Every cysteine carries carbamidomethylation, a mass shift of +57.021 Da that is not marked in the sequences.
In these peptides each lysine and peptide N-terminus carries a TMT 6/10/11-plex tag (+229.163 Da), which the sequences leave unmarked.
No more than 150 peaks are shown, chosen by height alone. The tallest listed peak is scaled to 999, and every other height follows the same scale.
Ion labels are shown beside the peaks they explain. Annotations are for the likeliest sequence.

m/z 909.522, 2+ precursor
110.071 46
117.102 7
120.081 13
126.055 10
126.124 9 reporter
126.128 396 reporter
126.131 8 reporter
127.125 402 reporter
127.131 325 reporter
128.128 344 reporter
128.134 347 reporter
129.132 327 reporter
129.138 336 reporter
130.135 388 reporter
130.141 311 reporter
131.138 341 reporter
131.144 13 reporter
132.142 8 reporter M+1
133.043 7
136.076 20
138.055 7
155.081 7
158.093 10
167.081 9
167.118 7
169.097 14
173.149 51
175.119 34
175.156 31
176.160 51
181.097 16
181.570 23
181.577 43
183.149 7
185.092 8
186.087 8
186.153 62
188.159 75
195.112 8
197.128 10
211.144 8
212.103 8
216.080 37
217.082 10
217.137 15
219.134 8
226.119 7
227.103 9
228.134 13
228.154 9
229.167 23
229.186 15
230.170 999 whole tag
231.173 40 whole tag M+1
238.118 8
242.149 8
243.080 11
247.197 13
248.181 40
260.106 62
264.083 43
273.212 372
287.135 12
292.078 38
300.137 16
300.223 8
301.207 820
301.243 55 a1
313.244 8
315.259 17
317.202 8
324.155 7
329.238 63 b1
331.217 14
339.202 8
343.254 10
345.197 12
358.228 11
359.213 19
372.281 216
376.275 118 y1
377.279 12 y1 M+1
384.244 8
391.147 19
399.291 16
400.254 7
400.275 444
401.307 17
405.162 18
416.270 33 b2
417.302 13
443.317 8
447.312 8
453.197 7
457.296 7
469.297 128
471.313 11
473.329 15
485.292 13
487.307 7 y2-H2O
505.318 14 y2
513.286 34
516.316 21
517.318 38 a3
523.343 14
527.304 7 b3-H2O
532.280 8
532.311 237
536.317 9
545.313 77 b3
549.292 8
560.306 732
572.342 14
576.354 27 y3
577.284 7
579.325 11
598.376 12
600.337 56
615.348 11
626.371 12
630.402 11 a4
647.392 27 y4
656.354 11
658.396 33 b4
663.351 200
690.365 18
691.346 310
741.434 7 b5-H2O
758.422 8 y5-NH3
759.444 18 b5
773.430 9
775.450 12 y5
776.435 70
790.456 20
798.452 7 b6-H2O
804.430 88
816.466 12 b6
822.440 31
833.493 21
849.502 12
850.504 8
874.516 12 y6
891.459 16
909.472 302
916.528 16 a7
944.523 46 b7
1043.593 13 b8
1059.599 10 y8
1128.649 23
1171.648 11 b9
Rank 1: VSELTGQVQAAEK [90%]
Elemental formula: C73[13C]8H138N18[15N]2O26
Matched intensity: 49%
Backbone bonds with an ion: 12 of 12
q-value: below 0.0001
Organism: Mus musculus
Precursor neutral mass: 1817.029 Da

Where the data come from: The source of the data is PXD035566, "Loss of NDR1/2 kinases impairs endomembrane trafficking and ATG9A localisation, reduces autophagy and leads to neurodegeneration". Sample from Mus musculus. Sample details: strain: C57BL/6J background; material: hippocampus; time: postnatal day 20; extract: total proteome (phospho-enrichment flow-through), high-pH reversed-phase fraction; tmt mix: 5 control and 5 Ndr1/2 double knockout hippocampi; fraction: high-pH fraction 4. Digestion was done with trypsin. For these measurements the instrument was Orbitrap Eclipse and fragmentation was done by HCD.